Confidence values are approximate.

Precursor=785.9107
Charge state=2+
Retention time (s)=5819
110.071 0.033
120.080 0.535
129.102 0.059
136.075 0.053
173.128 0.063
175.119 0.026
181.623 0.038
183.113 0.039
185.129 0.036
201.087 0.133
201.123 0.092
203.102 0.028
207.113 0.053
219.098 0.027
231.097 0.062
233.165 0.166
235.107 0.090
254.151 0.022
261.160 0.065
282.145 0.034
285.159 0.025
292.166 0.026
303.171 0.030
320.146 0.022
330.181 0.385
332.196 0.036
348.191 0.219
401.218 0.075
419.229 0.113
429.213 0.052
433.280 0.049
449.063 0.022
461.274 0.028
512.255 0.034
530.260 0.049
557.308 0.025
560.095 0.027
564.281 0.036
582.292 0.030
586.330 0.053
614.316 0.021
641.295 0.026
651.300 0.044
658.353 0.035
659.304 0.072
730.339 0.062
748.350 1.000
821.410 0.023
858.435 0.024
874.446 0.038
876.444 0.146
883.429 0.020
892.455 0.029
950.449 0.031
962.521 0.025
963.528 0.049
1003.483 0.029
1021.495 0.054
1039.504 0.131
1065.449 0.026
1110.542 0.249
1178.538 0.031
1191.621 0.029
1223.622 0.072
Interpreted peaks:
219.098  y2
320.146  y3
651.300  y6
748.350  y7
876.444  y8
1039.504  y9
1110.542  y10
1223.622  y11
201.123  b2
348.191  b3
461.274  b4
201.087  y2-H2O
730.339  y7-H2O
858.435  y8-H2O
1021.495  y9-H2O
183.113  b2-H2O
330.181  b3-H2O
173.128  a2
433.280  a4
185.129  int IA
203.102  int TE-CO
207.113  int SF-CO
231.097  int TE
233.165  int FI-CO
235.107  int SF
261.160  int FI
282.145  int PPS
292.166  int YK
332.196  int FIA
419.229  int SFIA
429.213  int PPSF
530.260  int PPSFT
659.304  int PPSFTE
120.080  Imm-F
136.075  Imm-Y
First choice: ISFIAYKPPSFTEA [0.99]
Mods: none; Elemental formula: C76H111N15O21; Share of listed intensity explained: 82%; Cleavages seen: 9 of 13; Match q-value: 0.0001; Measured neutral mass: 1569.807 Da; Termini: one end was not made by the enzyme; Residues the ladder does not order: I1-S2, P9-F11, E13-A14

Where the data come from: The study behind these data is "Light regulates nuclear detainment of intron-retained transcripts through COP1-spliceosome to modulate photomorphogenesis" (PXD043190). Sample origin: Arabidopsis thaliana. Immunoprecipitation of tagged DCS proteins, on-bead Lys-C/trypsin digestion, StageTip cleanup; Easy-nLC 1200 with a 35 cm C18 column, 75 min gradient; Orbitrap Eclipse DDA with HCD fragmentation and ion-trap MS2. Sample conditions: genotype: DCS3 overexpression (HA tag); treatment: immunoprecipitation bait DCS3 (HA tag). Protease for the digest: trypsin. Peptide fragmentation: HCD.